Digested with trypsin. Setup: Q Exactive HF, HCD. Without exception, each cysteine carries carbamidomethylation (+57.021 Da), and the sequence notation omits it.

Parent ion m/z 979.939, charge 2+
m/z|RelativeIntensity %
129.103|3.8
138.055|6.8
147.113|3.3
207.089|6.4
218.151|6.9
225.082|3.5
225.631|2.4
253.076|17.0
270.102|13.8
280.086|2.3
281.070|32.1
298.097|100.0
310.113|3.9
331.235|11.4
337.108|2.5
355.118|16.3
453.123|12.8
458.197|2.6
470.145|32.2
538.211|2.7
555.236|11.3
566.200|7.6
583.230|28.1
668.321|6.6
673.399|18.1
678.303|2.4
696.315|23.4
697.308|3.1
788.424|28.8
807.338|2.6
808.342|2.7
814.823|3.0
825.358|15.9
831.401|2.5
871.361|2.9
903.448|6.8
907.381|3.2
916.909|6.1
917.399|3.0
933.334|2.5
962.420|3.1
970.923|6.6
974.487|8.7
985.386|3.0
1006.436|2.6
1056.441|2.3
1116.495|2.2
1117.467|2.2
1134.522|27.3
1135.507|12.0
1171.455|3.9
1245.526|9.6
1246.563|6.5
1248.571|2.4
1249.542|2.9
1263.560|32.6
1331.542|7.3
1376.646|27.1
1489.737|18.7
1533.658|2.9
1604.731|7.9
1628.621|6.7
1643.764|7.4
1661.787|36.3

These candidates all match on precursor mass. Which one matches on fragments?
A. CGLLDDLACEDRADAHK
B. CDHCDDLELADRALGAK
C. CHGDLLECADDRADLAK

Answer: C, CHGDLLECADDRADLAK. Ion types: b and y; matched: 1 for A, 3 for B and 26 for C.

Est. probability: 99%
Annotation: 147.113: y1 +K; 218.151: y2 +A; 331.235: y3 +L; 673.399: y6 +RAD; 788.424: y7 +D; 903.448: y8 +D; 974.487: y9 +A; 1134.522: y10 +C; 1263.560: y11 +E; 1376.646: y12 +L; 1489.737: y13 +L; 1604.731: y14 +D; 1661.787: y15 +G; 831.401: y15++; 298.097: b2 +CH; 355.118: b3 +G; 470.145: b4 +D; 583.230: b5 +L; 696.315: b6 +L; 825.358: b7 +E; 985.386: b8 +C; 1056.441: b9 +A; 1171.455: b10 +D; 1628.621: b14; 814.823: b14++; 871.361: b15++ +L; 129.103: y1-H2O; 1116.495: y10-H2O; 1643.764: y15-H2O; 280.086: b2-H2O; 337.108: b3-H2O; 678.303: b6-H2O; 807.338: b7-H2O; 270.102: a2; 555.236: a5; 668.321: a6; 970.923: precursor-H2O++; 310.113: HGD internal; 458.197: ADDR internal; 808.342: b7-H2O M+1